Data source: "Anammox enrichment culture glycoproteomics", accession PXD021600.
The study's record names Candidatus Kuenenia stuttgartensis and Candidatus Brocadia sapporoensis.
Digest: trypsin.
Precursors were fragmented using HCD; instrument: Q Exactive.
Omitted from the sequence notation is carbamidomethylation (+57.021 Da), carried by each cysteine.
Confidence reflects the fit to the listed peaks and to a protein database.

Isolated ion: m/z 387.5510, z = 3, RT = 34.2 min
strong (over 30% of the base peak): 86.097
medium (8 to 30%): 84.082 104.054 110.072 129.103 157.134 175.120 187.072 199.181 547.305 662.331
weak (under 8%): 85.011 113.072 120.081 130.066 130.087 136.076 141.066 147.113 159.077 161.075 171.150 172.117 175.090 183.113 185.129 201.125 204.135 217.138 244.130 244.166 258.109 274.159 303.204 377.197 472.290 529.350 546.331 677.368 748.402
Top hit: IIADAMDKVGK
ID confidence: about even, 50%
Lower-ranked matches: LLADAMDKVGK (about even, 50%)
Precursor neutral mass: 1159.631 Da
Annotation for the first candidate: immonium K-17 84.08, immonium L/I 86.10, immonium M 104.05, y_1-18 129.10, y_1-17 130.09, y_1 147.11, int IA-28 157.13, int AD-28 159.08, int IA 185.13, int AD 187.07, a_2 199.18, y_2 204.14, int DK 244.13, int ADA 258.11, y_3 303.20, y_5 546.33, y_6 677.37, y_7 748.40